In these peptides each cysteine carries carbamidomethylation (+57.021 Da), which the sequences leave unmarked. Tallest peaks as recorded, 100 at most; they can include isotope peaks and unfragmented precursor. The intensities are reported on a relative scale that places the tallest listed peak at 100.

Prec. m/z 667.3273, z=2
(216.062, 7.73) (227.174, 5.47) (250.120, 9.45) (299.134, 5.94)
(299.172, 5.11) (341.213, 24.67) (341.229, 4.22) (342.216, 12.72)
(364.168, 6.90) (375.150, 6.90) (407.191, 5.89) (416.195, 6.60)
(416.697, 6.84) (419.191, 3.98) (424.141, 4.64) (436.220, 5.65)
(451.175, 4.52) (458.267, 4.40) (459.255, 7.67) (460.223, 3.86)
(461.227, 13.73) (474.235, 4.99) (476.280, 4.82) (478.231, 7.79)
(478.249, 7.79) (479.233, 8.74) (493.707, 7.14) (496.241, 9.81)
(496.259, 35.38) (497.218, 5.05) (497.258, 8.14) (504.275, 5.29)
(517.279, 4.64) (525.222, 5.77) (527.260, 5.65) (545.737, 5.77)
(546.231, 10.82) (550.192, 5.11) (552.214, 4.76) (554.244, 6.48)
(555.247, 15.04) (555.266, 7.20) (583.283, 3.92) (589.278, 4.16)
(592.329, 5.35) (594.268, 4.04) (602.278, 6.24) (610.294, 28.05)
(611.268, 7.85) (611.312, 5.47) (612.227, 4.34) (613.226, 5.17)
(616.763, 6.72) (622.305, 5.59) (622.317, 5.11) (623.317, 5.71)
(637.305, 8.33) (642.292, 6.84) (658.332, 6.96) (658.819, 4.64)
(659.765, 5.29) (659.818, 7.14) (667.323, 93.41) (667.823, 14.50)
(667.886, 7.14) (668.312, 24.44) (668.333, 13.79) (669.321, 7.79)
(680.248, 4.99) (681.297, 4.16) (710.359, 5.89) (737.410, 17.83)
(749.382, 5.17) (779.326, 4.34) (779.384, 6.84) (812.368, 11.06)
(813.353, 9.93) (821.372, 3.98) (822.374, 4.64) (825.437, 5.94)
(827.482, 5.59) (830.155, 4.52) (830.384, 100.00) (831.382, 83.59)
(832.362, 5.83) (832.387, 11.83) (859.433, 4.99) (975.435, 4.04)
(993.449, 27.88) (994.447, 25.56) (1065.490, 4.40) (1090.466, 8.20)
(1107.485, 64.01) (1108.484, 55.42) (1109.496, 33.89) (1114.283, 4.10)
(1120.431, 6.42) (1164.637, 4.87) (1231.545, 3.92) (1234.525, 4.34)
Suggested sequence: LINYYGNPHSR [0.99]
Molecular formula: C60H88N18O17
Precursor error: -13.1 ppm
Explained intensity: 53%
Annotated peaks: y(4) 496.259 | y(5) 610.294 | y(7) 830.384 | y(8) 993.449 | y(8)++ 497.218 | y(9) 1107.485 | y(9)++ 554.244 | b(2) 227.174 | b(3) 341.213 | b(4) 504.275 | y(4)-H2O 478.249 | y(4)-NH3 479.233 | y(7)-H2O 812.368 | y(7)-NH3 813.353 | y(7)-NH3++ 407.191 | y(8)-H2O 975.435 | y(9)-NH3 1090.466 | y(9)-NH3++ 545.737 | y(10)-NH3++ 602.278 | b(7)-NH3 821.372 | a(4) 476.280 | parent-H2O++ 658.332 | parent-NH3++ 658.819 | b(3) M+1 342.216 | y(4) M+1 497.258 | y(7) M+1 831.382 | y(7) M+2 832.387 | y(8) M+1 994.447 | y(9) M+1 1108.484 | y(9) M+2 1109.496

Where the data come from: Sample conditions: organism: Macaca fascicularis; material: sperm. Protease for the digest: trypsin. Data acquired on timsTOF Pro.